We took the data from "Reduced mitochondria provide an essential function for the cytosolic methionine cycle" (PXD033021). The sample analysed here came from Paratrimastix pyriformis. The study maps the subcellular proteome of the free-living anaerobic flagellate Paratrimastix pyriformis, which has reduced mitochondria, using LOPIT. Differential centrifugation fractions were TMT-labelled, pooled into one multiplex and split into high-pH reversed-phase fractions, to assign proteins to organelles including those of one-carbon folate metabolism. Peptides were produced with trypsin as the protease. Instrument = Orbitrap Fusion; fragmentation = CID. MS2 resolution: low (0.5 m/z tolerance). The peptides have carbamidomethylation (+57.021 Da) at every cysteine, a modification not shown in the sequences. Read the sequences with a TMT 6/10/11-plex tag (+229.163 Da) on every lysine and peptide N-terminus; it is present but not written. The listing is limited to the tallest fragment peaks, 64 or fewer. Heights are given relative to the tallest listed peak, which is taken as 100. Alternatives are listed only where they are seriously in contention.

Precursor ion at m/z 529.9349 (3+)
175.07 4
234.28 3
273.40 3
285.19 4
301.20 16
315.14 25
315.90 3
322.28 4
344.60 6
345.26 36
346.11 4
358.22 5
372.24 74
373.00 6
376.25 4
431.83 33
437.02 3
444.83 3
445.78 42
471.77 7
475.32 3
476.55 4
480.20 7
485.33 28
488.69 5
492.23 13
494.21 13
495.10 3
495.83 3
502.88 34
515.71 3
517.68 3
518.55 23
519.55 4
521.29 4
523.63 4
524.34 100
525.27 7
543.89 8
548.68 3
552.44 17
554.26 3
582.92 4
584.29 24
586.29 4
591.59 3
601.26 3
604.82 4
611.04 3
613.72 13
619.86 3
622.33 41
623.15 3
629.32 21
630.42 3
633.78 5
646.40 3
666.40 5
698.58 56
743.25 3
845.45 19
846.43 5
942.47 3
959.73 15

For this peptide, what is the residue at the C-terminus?
It is arginine (R).

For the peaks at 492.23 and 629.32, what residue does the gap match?
The gap amounts to 137.09; the matching residue is histidine (H) at residue mass 137.06.

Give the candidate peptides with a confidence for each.
DFHNFNVYFR
P(correct): 99%

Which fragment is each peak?
175.07 -> y1, 322.28 -> y2, 485.33 -> y3, 584.29 -> y4, 845.45 -> y6, 959.73 -> y7, 622.33 -> y9(2+), 345.26 -> b1, 492.23 -> b2, 629.32 -> b3, 315.14 -> b3(2+), 372.24 -> b4(2+), 445.78 -> b5(2+), 502.88 -> b6(2+), 552.44 -> b7(2+), 494.21 -> b6-H2O(2+) or b6-NH3(2+), 698.58 -> y5 or b9-H2O(2+), 524.34 -> parent-H2O(3+), 630.42 -> b3 13C, 846.43 -> y6 13C

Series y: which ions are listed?
y1, y2, y3, y4, y6, y7 and y9.

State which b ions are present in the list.
b1, b2, b3, b4, b5, b6 and b7.

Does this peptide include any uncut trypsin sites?
The peptide contains none.

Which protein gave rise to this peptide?
Cobalamin synthesis protein P47K (PAPYR_6463, A0ABQ8UME8), residues 576 to 585.